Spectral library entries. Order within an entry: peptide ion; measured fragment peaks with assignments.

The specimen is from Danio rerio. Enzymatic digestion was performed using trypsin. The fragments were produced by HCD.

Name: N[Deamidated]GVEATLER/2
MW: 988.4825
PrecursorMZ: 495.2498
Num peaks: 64
110.072 8
120.081 3
127.051 4
129.103 16 int. GV-CO
130.087 6
133.061 4
136.076 25
145.061 7 a2+
147.113 10
155.082 3
157.098 4 int. GV
157.134 3
158.093 3 y1-NH3+
173.056 15 b2+
173.129 22
175.119 26 y1+
183.113 4
187.145 6 int. TL-CO
197.129 12 int. TL-H2O
201.124 13 int. VE-CO
215.140 10 int. TL
225.124 3 int. LE-H2O
226.119 17
227.104 8
227.222 4
229.119 5 int. VE
242.151 3
243.135 3 int. LE
244.094 6
244.130 16 a3+
244.166 4
249.160 22
254.150 3
260.198 3
269.125 3
272.125 11 b3+
277.155 6
287.136 5 y2-NH3+
304.162 7 y2+
355.162 3
374.216 3
400.219 3 y3-NH3+
401.169 3 b4+
417.247 9 y3+
473.284 8
518.294 29 y4+
571.320 5 y5-H2O+
573.338 4
589.332 68 y5+
601.344 12
604.342 7
657.361 3
700.364 19 y6-H2O+
714.427 31
718.375 100 y6+
746.415 4
775.421 4
788.467 3
789.406 11
817.443 8 y7+
827.511 3
874.465 7 y8+
875.485 3
876.474 5
Probability: 0.99

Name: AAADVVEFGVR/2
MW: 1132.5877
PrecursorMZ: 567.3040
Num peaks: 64
120.081 25 imm F
129.103 9
130.050 2
130.087 2
136.076 16
141.066 4
141.103 2
143.082 65 b2+
143.118 6
147.113 7
158.093 4 y1-NH3+
159.077 4 int. AD-CO
159.092 3
169.098 8
169.134 2
170.045 2
171.113 4
171.150 3 int. VV-CO
175.119 19 y1+
187.072 11 int. AD
187.108 7 int. DV-CO
197.129 5
199.144 3 int. VV
201.124 3 int. VE-CO
205.064 2
207.114 5
214.119 13 b3+
215.103 4 int. DV
227.223 8
229.119 2 int. VE
233.166 5
235.108 3
257.161 3 y2-NH3+
258.109 12 int. AAD
258.145 3
274.188 2 y2+
283.141 2
286.140 13 int. ADV
311.137 2 b4-H2O+
312.179 2
329.146 25 b4+
329.182 4
331.210 9 y3+
339.168 2
339.204 2
357.178 9 int. AADV
382.209 2
383.195 5
400.220 8 a5+
428.216 6 b5+
433.208 2 int. VEFG
461.251 5 y4-NH3+
478.278 25 y4+
589.310 3 y5-H2O+
607.321 49 y5+
629.397 2
700.342 3
706.390 100 y6+
805.459 40 y7+
825.376 2
920.485 52 y8+
965.459 2
991.523 45 y9+
1062.560 4 y10+
Probability: 0.99